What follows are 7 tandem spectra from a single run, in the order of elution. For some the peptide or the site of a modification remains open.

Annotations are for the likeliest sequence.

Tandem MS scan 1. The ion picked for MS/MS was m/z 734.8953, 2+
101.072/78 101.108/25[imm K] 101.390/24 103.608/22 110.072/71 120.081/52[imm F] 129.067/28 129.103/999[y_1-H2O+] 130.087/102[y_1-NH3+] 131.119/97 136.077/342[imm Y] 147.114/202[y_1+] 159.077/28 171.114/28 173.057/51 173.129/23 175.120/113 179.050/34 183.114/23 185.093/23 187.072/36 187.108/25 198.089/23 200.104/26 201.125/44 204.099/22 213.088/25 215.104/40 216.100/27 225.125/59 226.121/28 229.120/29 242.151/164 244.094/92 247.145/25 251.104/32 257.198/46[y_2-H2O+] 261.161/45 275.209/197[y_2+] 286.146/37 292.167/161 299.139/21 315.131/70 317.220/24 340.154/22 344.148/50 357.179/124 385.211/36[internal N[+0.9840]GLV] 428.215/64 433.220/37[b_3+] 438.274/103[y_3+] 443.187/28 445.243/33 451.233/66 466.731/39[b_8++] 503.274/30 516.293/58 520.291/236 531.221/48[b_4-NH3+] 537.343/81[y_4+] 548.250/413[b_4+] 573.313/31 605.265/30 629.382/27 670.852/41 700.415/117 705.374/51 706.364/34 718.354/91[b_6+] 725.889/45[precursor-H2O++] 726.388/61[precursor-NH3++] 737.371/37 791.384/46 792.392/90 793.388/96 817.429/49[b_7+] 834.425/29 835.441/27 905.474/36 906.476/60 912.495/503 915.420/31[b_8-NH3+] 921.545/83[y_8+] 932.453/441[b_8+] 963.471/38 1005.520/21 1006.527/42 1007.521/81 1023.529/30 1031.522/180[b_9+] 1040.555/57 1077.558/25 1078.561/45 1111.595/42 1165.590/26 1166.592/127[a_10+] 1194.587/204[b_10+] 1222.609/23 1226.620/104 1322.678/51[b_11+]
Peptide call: REFN[+0.9840]GLVDVYKK (0.99)
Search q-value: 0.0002; Neutral mass: 1467.776 Da

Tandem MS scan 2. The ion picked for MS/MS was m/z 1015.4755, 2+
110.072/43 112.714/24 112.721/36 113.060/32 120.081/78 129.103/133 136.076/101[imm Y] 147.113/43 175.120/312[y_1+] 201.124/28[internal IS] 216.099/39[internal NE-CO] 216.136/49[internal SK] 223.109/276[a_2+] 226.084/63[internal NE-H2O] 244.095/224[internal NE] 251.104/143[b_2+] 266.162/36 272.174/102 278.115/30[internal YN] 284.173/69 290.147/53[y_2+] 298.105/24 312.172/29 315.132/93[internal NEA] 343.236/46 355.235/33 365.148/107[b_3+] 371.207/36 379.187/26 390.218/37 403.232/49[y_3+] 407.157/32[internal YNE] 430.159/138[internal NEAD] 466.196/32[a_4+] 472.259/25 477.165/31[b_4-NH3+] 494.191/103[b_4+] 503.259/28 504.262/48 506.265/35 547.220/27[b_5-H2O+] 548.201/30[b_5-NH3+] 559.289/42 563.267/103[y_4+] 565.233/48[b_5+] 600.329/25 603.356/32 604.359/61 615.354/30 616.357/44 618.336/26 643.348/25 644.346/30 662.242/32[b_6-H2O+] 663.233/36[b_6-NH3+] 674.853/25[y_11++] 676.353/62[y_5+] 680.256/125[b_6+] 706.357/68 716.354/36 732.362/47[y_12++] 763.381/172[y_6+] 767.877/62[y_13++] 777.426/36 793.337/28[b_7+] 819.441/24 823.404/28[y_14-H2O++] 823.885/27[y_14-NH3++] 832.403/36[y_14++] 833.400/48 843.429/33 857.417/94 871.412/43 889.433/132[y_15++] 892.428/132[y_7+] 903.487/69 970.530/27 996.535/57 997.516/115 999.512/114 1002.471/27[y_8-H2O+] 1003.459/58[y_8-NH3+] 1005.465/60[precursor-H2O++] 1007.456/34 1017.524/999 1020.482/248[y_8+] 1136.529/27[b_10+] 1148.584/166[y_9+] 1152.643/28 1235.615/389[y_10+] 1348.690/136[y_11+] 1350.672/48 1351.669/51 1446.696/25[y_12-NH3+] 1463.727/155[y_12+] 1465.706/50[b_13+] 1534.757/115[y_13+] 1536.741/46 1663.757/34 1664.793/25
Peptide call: SYNEADISKQESLC[+57.0215]LDR isolated at M+2 (0.99)
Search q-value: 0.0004; Neutral mass: 2028.936 Da (M+2 peak)

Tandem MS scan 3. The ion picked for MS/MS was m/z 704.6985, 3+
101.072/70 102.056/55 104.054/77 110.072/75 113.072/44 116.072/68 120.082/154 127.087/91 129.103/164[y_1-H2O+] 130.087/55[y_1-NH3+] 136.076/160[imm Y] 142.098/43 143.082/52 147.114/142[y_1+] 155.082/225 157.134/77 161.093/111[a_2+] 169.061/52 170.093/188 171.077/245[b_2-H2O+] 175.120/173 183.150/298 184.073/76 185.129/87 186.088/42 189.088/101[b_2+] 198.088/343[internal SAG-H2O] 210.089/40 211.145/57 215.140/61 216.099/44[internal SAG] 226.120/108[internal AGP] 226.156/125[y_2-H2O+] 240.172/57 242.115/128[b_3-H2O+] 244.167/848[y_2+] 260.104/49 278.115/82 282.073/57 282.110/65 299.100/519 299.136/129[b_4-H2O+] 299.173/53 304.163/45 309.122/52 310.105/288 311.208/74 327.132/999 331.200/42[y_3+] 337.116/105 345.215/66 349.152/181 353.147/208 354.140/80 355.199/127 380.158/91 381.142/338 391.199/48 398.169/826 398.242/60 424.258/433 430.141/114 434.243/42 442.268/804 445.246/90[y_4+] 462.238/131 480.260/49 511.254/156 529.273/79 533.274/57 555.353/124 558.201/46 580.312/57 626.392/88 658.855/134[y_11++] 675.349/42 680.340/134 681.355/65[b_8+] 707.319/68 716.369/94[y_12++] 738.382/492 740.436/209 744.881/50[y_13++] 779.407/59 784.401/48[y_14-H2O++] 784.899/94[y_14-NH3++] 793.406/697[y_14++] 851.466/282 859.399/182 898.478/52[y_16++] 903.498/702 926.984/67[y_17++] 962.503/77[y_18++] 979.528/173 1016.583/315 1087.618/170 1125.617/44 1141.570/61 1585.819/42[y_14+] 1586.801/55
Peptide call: TSAGPIPGN[+0.9840]NLRPYLDNSPK (0.95)
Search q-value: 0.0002; Neutral mass: 2111.074 Da

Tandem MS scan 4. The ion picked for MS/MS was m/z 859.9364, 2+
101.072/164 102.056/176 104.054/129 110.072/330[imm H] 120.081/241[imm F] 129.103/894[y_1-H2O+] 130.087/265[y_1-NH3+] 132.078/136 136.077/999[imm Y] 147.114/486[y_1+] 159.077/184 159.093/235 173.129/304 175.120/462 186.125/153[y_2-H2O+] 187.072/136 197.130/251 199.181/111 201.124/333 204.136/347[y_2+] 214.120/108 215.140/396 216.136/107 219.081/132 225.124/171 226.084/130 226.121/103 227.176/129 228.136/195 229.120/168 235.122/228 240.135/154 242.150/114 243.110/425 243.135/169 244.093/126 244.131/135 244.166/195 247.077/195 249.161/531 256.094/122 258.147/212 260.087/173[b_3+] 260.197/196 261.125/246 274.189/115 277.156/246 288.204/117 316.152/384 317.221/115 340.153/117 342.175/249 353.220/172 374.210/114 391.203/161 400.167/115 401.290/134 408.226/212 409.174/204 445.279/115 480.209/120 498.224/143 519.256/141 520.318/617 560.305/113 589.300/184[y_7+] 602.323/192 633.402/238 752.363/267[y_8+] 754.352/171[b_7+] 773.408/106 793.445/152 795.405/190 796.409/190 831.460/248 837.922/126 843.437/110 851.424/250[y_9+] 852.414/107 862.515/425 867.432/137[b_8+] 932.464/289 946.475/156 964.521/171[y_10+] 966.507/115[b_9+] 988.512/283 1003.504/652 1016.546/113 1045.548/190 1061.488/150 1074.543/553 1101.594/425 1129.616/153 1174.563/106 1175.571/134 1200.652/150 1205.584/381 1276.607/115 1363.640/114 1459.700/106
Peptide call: SGDFPHLLVYGPSGSGK isolated at M+1 (0.75)
Neutral mass: 1717.858 Da (M+1 peak)

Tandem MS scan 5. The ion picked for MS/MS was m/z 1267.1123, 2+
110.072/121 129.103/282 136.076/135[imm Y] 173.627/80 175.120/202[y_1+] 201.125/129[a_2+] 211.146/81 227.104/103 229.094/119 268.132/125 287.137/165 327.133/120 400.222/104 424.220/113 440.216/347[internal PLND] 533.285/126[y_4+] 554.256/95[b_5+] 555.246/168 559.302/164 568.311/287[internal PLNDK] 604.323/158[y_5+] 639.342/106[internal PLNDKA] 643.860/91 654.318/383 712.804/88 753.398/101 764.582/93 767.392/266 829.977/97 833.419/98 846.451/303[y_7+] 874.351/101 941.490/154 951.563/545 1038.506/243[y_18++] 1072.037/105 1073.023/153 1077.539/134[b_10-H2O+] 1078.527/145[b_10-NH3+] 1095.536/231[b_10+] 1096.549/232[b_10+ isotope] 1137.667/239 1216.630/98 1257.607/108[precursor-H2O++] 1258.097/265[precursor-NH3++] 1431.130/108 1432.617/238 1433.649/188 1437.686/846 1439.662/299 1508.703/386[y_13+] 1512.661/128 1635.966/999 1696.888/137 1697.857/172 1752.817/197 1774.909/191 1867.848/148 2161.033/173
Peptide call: EVNNPLNDKAPYSEDLEAMLNR isolated at M+1 (0.90)
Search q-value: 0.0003; Neutral mass: 2532.210 Da (M+1 peak)

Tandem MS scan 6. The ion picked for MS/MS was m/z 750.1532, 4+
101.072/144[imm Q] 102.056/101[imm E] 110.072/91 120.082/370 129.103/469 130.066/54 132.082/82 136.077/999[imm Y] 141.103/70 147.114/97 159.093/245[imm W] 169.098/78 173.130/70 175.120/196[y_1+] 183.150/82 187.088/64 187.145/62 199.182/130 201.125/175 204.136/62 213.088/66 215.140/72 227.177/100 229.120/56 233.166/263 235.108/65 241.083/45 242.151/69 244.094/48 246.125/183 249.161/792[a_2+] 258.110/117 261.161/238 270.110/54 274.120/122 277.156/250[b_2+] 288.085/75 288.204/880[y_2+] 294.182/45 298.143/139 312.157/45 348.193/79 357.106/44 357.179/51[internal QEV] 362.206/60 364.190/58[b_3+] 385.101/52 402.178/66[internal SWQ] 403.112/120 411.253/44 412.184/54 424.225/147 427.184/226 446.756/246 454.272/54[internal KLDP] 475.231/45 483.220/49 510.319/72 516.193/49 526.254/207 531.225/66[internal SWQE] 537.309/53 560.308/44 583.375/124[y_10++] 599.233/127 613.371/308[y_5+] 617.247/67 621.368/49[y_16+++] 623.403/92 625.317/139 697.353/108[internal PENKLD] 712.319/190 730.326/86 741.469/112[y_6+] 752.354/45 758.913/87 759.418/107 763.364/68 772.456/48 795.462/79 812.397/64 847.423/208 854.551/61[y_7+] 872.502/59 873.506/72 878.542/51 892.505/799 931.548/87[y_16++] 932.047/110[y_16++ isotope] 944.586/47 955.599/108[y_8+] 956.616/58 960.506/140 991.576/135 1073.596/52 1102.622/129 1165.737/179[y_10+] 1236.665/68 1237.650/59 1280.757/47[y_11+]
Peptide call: YISWQEVNDPENKLDPITIKPIDIR isolated at M+1 (0.85)
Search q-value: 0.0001; Neutral mass: 2996.584 Da (M+1 peak)

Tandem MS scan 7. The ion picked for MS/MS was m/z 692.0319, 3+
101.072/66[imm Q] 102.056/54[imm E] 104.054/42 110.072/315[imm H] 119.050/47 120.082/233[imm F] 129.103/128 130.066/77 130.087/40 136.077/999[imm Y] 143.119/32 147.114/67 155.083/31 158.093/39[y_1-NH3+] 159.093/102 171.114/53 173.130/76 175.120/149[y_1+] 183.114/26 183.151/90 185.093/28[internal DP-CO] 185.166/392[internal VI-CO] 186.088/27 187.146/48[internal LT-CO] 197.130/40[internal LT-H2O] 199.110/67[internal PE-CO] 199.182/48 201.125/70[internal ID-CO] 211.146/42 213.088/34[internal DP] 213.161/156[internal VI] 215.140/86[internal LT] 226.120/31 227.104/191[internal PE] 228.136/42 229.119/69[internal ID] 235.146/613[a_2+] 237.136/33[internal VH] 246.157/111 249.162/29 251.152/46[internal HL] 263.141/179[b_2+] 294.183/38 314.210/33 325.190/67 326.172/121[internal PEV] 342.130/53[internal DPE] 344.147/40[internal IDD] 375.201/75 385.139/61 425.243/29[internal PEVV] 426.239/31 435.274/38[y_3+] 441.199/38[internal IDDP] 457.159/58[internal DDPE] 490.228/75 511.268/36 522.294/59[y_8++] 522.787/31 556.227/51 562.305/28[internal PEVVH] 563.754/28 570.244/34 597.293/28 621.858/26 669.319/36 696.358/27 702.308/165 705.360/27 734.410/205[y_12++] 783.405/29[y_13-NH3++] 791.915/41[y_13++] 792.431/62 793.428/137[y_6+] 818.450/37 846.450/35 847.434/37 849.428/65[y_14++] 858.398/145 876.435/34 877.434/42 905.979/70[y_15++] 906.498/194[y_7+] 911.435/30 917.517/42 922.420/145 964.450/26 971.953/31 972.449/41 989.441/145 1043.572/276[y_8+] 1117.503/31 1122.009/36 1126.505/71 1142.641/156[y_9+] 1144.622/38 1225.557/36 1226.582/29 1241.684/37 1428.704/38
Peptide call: YVIDDPEVVHLTQEFLR isolated at M+1 (0.99)
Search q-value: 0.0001; Neutral mass: 2073.074 Da (M+1 peak)

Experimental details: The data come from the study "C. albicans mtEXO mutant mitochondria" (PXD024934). The biological source of the sample is Candida albicans. The sample: material: isolated mitochondria; extract: FASP trypsin digest. The enzyme used for digestion was trypsin. Fragmentation by HCD; spectra measured on LTQ Orbitrap Elite.